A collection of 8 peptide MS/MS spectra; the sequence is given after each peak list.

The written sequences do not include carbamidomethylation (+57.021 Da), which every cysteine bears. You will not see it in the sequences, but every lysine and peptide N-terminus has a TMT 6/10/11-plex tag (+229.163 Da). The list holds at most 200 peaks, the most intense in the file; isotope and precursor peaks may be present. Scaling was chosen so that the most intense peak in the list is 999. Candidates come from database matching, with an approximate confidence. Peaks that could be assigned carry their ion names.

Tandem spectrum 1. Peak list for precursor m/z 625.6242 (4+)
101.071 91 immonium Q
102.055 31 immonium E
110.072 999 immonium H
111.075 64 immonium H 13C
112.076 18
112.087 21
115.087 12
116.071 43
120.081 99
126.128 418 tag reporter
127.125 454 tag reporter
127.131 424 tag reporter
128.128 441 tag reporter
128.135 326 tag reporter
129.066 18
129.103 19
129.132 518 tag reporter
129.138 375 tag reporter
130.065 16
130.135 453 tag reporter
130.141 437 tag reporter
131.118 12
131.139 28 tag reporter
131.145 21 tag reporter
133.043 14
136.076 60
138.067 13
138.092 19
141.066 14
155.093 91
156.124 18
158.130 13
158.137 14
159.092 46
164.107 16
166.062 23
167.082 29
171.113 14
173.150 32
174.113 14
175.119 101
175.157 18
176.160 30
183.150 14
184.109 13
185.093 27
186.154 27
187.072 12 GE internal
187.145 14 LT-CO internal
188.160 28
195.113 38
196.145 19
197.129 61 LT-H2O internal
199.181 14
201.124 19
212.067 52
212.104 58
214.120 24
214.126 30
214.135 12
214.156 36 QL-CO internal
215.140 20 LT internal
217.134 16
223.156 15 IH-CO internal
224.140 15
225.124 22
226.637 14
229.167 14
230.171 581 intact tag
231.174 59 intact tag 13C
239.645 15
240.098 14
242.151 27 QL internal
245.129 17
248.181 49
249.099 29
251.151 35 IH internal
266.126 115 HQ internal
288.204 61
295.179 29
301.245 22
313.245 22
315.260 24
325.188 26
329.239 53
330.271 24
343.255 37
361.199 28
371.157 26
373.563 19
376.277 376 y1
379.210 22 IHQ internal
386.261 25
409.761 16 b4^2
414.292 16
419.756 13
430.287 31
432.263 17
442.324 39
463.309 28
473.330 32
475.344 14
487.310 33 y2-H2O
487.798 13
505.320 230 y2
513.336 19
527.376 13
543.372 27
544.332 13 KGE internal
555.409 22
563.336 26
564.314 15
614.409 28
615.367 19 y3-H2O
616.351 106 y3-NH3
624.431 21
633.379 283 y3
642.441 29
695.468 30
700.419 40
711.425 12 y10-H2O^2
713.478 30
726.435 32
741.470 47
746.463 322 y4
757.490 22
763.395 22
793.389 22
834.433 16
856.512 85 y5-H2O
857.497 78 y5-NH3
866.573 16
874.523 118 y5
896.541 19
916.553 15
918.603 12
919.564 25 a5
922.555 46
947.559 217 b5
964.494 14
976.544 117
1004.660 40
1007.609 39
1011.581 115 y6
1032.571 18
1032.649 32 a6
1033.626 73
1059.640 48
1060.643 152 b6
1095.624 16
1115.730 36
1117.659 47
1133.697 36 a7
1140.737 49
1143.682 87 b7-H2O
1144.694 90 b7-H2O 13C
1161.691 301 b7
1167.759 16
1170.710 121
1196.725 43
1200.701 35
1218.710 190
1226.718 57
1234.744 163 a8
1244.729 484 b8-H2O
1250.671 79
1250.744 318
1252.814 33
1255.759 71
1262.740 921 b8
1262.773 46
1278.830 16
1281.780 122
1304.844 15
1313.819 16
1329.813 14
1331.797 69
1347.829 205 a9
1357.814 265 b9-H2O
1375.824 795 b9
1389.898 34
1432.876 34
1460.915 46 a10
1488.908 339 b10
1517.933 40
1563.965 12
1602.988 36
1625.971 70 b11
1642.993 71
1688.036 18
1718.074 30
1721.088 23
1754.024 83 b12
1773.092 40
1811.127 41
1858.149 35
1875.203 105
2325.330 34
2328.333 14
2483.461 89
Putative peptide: SSKGELTTLIHQLQEK, secure

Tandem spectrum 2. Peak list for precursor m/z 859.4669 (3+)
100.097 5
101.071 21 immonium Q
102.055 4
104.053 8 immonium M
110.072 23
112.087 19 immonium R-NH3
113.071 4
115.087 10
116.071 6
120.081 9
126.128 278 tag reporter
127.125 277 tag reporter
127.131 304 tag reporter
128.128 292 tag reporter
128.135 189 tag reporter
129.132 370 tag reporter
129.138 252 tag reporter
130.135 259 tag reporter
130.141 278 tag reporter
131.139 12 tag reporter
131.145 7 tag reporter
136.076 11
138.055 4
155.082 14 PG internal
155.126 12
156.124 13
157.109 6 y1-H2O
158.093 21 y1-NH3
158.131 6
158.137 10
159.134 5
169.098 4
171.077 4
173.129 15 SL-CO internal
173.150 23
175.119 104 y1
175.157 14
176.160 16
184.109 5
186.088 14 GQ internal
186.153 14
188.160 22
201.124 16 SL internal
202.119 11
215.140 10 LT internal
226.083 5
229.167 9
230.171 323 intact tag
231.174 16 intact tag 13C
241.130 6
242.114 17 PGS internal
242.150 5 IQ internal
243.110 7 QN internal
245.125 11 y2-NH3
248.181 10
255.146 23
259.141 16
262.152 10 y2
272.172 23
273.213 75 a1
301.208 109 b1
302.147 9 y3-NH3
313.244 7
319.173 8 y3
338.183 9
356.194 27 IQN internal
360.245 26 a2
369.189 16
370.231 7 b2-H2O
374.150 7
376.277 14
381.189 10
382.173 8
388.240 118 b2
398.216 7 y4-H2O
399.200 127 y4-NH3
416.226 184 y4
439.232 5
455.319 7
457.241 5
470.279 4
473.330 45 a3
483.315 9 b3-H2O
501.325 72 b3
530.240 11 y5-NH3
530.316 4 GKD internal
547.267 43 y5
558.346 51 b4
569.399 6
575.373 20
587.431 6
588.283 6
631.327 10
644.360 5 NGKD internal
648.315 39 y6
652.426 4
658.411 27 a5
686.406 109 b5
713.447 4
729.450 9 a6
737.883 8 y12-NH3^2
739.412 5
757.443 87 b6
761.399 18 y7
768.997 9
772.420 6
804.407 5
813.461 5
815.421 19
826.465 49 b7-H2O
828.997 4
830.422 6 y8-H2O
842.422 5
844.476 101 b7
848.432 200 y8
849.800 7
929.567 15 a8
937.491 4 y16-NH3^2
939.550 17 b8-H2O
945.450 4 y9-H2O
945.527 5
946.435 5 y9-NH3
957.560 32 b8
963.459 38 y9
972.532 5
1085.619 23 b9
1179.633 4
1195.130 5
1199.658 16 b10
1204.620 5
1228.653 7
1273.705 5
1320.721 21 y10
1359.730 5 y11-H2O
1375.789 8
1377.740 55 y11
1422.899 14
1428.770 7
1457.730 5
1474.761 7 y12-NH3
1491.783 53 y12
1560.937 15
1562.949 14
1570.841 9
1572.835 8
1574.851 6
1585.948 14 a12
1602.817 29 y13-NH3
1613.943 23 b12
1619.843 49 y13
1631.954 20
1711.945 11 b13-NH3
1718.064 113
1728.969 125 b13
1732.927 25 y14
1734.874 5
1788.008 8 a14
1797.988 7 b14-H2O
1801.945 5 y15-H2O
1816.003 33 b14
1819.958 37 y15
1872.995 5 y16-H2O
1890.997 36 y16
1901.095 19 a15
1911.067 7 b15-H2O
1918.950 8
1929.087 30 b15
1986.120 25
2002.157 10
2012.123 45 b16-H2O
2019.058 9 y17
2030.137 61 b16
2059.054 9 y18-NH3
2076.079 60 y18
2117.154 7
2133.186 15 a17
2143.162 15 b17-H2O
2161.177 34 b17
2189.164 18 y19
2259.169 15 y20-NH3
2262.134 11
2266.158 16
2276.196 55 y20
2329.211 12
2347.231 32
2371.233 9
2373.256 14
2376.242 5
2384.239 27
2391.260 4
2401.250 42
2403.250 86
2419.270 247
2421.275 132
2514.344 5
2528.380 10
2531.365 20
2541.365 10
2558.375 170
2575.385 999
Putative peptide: ASLGQASIQNGKDSLTMPGSR, secure

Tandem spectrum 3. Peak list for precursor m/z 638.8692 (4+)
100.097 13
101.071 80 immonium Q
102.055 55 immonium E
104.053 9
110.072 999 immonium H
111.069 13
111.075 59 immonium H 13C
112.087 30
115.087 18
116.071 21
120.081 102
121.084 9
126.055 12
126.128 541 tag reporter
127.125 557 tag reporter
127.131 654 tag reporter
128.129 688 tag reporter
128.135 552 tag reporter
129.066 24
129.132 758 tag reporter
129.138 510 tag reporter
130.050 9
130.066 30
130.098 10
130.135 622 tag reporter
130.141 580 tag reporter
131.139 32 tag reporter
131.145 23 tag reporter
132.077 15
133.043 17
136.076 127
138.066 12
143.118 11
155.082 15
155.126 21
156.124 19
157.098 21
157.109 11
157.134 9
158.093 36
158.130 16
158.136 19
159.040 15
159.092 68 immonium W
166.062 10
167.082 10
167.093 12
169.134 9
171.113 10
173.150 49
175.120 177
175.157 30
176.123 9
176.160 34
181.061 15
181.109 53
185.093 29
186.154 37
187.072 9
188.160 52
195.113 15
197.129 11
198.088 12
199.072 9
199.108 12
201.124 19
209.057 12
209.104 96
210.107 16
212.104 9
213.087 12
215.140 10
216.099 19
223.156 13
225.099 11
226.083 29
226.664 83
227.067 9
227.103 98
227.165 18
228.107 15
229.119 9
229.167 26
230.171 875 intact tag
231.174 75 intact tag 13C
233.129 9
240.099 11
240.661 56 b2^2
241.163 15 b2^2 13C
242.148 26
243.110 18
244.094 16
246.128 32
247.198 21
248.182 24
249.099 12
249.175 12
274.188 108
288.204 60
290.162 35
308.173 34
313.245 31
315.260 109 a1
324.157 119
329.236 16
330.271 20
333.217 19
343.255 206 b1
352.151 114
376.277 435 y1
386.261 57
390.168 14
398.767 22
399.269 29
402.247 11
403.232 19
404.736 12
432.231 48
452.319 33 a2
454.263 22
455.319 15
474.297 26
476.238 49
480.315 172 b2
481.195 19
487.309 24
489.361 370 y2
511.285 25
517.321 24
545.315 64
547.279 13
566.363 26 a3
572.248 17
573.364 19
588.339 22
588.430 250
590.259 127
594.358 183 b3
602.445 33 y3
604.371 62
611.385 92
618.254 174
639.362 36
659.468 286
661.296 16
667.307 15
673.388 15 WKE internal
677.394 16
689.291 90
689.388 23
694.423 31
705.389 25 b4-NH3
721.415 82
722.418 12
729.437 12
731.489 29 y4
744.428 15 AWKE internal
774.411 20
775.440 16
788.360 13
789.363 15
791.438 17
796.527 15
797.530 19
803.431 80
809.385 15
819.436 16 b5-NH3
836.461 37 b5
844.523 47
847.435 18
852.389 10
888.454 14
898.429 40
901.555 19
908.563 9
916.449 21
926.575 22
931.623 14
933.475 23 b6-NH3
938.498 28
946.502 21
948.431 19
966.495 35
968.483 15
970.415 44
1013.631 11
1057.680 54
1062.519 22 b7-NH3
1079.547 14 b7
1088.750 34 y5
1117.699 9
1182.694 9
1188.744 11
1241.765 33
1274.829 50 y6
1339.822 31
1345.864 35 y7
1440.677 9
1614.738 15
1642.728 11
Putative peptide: IHNQNNEQAWKEILK, secure

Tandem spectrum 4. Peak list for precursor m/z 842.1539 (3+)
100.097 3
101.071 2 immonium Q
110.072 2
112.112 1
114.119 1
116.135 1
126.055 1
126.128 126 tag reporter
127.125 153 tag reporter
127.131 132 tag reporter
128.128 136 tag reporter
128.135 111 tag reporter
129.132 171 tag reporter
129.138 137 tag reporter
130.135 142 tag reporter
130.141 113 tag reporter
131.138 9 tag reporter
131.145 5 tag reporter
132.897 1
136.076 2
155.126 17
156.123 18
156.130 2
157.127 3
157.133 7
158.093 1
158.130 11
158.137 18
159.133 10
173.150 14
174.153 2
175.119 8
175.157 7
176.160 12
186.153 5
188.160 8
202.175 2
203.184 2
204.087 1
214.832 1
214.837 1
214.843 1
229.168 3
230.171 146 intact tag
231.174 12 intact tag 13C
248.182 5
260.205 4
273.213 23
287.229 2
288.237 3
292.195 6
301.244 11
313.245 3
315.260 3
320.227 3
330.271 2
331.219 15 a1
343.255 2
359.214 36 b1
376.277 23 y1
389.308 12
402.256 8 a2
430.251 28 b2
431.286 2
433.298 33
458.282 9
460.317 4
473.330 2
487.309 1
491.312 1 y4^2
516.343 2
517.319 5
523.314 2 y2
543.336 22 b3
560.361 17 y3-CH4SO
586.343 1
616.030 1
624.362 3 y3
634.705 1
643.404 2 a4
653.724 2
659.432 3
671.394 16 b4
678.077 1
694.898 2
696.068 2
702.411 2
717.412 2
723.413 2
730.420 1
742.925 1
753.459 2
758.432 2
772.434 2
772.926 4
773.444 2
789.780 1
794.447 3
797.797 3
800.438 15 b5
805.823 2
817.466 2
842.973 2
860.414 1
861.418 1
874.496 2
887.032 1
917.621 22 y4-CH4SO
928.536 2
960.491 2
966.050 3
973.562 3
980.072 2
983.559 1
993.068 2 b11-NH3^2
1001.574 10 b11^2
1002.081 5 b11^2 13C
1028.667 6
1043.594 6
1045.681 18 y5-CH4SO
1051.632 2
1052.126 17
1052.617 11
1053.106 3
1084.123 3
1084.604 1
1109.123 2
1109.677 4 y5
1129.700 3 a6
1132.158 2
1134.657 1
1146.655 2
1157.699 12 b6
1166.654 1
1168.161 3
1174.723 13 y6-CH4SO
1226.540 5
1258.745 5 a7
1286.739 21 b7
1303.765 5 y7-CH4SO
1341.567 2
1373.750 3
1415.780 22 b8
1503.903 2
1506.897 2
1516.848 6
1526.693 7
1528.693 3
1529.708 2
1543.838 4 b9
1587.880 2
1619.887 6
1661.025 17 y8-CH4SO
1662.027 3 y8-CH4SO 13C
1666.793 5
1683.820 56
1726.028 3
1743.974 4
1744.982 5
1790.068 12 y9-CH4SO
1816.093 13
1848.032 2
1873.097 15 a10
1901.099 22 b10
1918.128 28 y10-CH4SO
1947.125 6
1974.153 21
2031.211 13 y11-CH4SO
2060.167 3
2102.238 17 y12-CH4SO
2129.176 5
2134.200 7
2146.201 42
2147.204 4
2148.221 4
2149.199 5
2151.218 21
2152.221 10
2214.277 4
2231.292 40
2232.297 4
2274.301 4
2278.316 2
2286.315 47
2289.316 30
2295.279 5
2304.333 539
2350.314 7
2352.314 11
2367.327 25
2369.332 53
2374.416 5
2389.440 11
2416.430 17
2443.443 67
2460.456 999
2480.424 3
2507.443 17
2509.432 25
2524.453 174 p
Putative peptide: EALQEKEEQKTM[Oxidation]K, probable

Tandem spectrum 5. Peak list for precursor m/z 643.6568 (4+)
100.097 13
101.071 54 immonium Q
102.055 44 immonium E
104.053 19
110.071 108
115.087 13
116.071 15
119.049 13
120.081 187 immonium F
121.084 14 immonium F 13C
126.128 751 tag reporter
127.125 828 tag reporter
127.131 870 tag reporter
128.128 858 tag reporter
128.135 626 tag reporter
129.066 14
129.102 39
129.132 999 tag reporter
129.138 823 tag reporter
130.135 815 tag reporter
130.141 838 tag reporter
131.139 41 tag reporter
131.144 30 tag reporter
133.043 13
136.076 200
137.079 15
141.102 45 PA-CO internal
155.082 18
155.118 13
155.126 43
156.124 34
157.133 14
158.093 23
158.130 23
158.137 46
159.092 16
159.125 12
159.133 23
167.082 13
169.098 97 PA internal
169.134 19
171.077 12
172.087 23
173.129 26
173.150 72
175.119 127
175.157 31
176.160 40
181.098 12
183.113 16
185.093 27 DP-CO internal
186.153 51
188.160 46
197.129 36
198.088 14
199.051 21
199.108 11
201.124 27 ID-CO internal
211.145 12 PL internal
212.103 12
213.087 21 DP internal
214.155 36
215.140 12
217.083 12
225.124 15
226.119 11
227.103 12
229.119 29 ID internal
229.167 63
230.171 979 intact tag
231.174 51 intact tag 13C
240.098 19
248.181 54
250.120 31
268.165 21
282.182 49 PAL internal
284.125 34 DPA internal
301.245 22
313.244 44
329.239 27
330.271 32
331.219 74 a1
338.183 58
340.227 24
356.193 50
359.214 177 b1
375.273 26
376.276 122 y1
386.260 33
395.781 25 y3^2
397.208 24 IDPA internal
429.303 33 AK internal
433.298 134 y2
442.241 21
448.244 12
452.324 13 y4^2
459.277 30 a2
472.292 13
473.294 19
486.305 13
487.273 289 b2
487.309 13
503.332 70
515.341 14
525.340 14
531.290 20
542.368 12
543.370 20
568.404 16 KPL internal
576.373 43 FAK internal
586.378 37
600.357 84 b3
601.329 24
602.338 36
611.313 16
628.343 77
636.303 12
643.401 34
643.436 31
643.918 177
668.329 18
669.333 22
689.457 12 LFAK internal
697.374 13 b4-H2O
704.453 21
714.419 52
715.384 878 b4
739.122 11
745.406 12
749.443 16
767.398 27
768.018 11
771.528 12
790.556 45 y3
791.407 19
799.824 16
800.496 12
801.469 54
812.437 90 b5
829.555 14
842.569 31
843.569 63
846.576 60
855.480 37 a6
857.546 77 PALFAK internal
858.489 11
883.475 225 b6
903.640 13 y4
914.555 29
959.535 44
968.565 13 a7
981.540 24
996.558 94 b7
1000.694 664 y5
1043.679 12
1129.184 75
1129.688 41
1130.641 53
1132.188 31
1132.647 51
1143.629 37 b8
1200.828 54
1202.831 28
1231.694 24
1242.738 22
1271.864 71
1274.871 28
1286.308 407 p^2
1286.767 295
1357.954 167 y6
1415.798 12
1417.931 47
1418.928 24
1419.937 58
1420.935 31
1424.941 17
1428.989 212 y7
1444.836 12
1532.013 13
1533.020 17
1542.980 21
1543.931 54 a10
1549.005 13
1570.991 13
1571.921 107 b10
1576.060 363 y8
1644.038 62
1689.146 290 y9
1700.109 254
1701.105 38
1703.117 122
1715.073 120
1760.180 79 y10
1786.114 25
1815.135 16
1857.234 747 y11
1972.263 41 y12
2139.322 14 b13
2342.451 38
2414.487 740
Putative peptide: EQIDPALFAKPLKGK, secure

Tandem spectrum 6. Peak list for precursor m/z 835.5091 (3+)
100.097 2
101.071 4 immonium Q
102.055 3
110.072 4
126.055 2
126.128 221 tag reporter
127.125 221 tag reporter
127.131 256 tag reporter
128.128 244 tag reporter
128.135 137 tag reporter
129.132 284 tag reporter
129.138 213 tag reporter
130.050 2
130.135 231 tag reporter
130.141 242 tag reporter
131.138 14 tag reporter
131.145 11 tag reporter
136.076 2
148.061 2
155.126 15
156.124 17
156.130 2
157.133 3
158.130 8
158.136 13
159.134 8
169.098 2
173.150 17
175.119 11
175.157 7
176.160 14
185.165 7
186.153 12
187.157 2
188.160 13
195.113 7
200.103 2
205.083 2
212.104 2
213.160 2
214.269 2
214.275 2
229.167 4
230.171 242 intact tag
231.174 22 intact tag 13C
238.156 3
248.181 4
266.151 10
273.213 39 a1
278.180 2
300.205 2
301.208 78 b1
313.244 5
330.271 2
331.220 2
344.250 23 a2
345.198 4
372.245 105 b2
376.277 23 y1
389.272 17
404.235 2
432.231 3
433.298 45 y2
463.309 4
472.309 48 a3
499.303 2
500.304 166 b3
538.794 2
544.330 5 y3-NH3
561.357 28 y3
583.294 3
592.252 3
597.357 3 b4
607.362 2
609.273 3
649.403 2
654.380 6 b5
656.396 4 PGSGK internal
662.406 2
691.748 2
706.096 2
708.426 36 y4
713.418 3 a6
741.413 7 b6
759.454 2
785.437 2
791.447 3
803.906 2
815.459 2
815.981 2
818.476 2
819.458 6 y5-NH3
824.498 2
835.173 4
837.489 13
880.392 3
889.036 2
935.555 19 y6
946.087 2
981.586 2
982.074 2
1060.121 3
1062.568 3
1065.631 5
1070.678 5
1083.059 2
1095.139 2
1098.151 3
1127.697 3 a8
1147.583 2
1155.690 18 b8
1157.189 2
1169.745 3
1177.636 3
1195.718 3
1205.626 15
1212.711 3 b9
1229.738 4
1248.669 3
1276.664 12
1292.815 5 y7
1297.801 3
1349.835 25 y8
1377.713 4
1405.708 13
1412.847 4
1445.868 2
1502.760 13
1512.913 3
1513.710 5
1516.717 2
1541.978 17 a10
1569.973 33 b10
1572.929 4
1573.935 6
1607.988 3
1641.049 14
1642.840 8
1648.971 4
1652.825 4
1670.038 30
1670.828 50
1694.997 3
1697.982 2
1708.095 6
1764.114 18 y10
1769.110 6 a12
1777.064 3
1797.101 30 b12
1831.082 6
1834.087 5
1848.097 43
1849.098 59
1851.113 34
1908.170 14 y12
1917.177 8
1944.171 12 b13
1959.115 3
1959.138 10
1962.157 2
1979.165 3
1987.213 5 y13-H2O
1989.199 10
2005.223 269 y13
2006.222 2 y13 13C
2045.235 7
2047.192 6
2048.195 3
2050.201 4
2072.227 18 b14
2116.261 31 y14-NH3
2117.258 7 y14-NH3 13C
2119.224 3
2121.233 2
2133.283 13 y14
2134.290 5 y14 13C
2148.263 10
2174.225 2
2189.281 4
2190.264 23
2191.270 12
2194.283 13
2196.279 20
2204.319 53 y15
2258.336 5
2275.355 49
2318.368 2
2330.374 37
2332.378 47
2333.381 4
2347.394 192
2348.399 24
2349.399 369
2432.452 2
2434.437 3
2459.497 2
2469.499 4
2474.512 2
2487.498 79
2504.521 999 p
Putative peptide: AAQPGSGKGKVQFQGK, secure

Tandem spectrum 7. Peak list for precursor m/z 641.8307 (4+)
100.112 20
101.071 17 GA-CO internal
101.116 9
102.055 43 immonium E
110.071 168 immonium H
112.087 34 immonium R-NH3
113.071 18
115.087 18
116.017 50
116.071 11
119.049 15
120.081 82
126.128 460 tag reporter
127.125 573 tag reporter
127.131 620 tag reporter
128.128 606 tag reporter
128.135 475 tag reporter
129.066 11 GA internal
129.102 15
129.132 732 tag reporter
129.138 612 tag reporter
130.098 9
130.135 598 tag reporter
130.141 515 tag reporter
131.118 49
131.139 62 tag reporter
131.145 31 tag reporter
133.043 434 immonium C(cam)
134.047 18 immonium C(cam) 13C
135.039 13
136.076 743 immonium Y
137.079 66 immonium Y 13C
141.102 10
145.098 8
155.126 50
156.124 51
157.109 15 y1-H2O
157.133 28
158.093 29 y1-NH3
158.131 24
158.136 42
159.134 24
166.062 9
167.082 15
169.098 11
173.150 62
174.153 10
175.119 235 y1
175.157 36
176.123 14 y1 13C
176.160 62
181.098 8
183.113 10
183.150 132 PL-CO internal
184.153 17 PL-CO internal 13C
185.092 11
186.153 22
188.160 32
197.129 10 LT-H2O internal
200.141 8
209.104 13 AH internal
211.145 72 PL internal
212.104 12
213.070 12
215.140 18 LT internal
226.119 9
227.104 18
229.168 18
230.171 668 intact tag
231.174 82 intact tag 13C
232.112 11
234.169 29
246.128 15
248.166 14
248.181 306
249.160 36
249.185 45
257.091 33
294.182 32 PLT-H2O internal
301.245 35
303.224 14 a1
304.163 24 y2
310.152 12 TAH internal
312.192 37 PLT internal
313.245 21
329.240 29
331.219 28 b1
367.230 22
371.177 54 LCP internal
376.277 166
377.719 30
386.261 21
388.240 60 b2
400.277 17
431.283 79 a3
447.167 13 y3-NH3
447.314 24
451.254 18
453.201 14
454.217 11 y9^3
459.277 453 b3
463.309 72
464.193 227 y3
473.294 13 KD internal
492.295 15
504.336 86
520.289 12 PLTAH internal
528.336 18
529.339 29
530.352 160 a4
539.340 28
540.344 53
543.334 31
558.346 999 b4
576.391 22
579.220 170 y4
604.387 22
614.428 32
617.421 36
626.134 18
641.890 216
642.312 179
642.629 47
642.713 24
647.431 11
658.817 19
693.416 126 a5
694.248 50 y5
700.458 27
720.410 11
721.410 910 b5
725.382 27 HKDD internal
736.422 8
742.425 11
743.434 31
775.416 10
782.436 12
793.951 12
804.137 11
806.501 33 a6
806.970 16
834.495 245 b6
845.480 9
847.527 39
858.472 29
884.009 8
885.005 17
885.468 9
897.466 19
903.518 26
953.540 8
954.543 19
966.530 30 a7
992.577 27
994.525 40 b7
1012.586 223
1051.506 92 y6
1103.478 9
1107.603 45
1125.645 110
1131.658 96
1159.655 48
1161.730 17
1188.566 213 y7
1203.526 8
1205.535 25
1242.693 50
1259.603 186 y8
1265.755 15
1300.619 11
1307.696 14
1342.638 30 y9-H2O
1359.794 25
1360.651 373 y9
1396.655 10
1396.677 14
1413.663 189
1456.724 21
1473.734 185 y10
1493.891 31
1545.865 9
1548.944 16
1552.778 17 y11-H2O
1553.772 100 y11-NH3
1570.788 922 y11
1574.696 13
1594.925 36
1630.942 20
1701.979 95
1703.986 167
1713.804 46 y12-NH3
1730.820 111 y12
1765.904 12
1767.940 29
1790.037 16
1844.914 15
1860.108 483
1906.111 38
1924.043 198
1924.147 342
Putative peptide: TGAVYLCPLTAHKDDCER, secure

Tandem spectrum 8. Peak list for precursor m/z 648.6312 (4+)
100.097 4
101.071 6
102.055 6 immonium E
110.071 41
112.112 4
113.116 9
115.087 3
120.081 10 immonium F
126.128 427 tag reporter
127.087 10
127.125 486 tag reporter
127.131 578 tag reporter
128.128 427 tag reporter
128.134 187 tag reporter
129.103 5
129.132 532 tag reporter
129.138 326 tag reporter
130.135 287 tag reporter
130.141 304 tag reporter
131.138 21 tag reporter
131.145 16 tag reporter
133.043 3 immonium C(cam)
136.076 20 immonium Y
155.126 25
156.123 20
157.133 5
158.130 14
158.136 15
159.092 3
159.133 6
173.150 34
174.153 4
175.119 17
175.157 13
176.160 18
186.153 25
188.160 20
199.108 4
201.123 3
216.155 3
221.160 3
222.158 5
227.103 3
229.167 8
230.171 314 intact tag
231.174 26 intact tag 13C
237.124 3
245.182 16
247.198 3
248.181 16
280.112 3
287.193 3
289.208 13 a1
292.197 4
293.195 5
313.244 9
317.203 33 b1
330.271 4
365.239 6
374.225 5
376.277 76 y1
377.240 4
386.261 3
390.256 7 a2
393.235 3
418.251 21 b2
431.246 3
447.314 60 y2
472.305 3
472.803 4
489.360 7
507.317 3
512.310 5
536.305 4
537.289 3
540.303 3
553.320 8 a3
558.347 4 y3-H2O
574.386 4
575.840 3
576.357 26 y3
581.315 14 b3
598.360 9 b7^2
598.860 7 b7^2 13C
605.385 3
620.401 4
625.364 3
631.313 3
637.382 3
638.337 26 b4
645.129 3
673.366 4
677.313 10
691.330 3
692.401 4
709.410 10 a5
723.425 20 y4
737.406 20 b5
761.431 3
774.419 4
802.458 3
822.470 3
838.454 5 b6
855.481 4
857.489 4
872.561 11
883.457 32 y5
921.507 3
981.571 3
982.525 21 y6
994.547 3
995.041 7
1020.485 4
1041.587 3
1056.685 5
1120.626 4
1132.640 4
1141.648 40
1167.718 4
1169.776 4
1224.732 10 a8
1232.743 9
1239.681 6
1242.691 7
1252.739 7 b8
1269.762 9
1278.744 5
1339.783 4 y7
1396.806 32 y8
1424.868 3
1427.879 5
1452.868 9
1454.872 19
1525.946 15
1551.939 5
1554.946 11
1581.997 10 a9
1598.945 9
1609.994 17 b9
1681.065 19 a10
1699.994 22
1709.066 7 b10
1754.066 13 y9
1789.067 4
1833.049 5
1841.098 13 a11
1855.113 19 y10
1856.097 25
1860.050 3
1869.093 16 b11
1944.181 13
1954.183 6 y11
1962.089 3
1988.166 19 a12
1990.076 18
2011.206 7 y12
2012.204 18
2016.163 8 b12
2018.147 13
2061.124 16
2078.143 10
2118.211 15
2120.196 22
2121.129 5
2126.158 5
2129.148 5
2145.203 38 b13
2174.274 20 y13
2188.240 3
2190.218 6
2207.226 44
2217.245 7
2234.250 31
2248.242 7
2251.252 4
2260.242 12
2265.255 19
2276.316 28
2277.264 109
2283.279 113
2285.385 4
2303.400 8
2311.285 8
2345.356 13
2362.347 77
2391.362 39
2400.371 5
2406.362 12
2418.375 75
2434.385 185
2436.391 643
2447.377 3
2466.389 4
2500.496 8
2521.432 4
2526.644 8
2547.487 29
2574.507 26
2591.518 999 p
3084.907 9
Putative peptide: STYGVTKGKVCFEAK, probable

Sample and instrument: This one is from Homo sapiens. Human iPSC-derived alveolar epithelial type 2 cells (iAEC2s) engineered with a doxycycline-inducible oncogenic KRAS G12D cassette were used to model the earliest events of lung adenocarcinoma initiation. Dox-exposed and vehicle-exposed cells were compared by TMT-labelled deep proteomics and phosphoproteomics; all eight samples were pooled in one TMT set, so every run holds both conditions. Protein cleavage by trypsin. Acquired on Q Exactive HF-X. Where isotope peaks gave a fragment's charge, it was converted to its singly charged m/z.